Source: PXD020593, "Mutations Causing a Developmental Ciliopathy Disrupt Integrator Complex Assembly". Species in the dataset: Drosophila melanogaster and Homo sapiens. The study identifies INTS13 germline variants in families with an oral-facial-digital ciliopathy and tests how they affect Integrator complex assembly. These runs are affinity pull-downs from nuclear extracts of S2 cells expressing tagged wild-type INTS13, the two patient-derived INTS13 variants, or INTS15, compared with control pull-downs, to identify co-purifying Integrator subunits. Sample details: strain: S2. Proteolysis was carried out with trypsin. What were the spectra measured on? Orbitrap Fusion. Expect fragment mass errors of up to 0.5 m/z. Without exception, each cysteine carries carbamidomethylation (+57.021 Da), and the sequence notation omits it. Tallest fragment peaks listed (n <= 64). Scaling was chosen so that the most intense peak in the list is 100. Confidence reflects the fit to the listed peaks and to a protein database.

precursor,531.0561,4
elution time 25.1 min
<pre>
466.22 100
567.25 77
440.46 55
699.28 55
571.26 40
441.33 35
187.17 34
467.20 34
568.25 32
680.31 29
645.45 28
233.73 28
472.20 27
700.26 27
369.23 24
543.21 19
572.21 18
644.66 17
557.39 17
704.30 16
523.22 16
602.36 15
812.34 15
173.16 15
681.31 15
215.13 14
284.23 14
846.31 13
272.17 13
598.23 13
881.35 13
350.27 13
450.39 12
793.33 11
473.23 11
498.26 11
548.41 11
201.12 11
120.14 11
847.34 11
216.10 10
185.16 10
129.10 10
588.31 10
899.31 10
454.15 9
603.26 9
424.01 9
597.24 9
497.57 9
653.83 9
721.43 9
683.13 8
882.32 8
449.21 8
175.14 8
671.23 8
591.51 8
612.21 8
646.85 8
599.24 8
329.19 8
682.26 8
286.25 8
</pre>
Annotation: 175.14 = y1; 185.16 = y3²⁺; 233.73 = y4²⁺; 272.17 = y2; 284.23 = y5²⁺; 286.25 = b5²⁺; 350.27 = b6²⁺; 369.23 = y3; 449.21 = y4-NH3; 450.39 = b8²⁺; 454.15 = b4-H2O; 466.22 = y4; 467.20 = y4 13C; 472.20 = b4; 473.23 = b4 13C; 548.41 = b10-H2O²⁺; 557.39 = b10²⁺; 567.25 = y5; 568.25 = y5 13C; 571.26 = b5; 572.21 = b5 13C; 612.21 = y11²⁺; 680.31 = y6; 699.28 = b6; 700.26 = b6 13C; 721.43 = b13²⁺; 793.33 = y7; 812.34 = b7
Interpretation: RVESVQLSLTSQLITPPPR (prob. 99%)
Molecular formula: C93H161N27O29
Monoisotopic mass: 2120.1954 Da
Precursor error: -0.0 ppm
Bonds covered: 13 of 18
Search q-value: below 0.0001
Source protein: Integrator complex subunit 7 (defl, Q9VT41)
Organism: Drosophila melanogaster
Order not shown by the fragments: R1-S4, L9-T10, S11-Q12